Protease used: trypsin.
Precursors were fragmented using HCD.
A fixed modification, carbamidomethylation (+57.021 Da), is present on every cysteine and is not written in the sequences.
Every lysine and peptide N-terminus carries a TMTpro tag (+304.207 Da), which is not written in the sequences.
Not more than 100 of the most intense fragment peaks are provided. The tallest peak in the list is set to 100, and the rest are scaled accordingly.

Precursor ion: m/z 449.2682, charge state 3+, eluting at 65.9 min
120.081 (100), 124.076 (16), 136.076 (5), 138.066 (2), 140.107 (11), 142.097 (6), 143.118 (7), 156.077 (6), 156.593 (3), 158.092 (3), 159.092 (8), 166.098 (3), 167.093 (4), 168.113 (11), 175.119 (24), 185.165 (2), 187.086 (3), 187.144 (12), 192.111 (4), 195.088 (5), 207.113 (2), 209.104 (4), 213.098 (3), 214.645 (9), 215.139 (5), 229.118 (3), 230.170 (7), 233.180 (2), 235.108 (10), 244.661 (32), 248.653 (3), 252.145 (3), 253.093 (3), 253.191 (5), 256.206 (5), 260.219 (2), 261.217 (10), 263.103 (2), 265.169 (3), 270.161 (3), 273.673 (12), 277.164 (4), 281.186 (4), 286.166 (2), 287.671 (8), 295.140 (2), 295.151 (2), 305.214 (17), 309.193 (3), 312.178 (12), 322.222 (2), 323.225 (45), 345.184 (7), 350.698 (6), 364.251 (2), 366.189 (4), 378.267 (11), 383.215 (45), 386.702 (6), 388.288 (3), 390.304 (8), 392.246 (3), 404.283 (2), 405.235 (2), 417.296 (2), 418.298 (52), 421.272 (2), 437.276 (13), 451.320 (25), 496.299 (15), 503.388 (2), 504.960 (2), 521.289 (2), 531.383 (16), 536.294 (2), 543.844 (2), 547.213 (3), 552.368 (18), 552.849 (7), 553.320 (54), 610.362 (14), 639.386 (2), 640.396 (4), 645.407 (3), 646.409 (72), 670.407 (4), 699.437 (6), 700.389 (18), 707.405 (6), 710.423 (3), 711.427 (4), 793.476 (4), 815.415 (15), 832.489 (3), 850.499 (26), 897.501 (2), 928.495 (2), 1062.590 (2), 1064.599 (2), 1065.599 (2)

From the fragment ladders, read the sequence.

The neutral mass of the precursor (m/z 449.2682, 3+) is 1344.783 Da.

y-ion ladder, read starting at the C-terminus, from H2O plus a proton (19.018):
y1 175.119: +156.101 = R
y2 312.178: +137.059 = H
y3 383.215: +71.037 = A
y4 496.299: +113.084 = L/I
y5 553.320: +57.021 = G
y6 700.389: +147.069 = F
y7 815.415: +115.026 = D
y8 928.495: +113.080 = L/I
The last y ion falls 417.30 short of MH+, which corresponds to L/I with the terminal +304.21

We read the b series from the N-terminus, starting from a proton (1.007):
b1 418.298: +417.291 = L/I with the terminal +304.21
b2 531.383: +113.085 = L/I
b3 646.409: +115.026 = D
b4 793.476: +147.067 = F
b5 850.499: +57.023 = G

Peptide match LIDFGIAHR; calc. mass 1344.784 Da. The mass differences alone cannot distinguish L from I.

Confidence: 99%
Interpreted peaks:
120.081  immonium F
156.593  y2^2
158.092  y1-NH3
175.119  y1
192.111  y3^2
209.104  int. AH
229.118  int. ID
235.108  int. DF-CO
248.653  y4^2
263.103  int. DF
277.164  y5^2
295.151  y2-NH3
305.214  whole tag
312.178  y2
350.698  y6^2
366.189  y3-NH3
383.215  y3
390.304  a1
418.298  b1
496.299  y4
503.388  a2
531.383  b2
536.294  y5-NH3
553.320  y5
646.409  b3
700.389  y6
793.476  b4
815.415  y7
832.489  b5-H2O
850.499  b5
928.495  y8